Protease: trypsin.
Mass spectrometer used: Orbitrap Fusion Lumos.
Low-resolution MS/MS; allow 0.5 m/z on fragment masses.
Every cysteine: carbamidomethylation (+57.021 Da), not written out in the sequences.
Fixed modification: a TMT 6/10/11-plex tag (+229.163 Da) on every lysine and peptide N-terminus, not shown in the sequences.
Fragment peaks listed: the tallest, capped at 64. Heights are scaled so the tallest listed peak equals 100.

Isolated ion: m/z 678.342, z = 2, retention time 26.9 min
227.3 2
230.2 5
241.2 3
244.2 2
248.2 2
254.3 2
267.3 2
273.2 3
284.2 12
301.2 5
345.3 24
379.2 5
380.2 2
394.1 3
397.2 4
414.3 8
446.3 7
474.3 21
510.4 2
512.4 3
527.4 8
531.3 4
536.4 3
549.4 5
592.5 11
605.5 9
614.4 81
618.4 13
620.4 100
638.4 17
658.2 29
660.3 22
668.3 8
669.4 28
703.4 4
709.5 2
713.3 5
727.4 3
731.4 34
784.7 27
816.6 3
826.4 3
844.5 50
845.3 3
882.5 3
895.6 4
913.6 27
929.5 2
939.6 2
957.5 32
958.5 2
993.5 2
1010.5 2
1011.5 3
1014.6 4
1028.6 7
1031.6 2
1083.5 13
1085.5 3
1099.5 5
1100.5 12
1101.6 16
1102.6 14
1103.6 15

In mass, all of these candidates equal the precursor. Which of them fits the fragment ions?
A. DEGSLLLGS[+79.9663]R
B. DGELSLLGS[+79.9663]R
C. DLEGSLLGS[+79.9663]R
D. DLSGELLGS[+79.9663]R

Pick A, DEGSLLLGS[+79.9663]R. Matched b and y ions: 11 for A, 8 for B, 7 for C and 7 for D.

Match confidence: 0.99
Ion assignments: 512.4 y4 | 882.5 y8 | 1011.5 y9 | 345.3 b1 | 474.3 b2 | 531.3 b3 | 618.4 b4 | 731.4 b5 | 844.5 b6 | 957.5 b7 | 1014.6 b8 | 244.2 y2-H3PO4 | 301.2 y3-H3PO4 | 414.3 y4-H3PO4 | 527.4 y5-H3PO4 | 727.4 y7-H3PO4 | 913.6 y9-H3PO4 | 993.5 y9-H2O | 713.3 b5-H2O | 826.4 b6-H2O | 939.6 b7-H2O | 1083.5 b9-H3PO4 | 446.3 a2 | 703.4 a5 | 816.6 a6 | 929.5 a7 | 669.4 parent-H2O^2 | 845.3 b6 isotope | 958.5 b7 isotope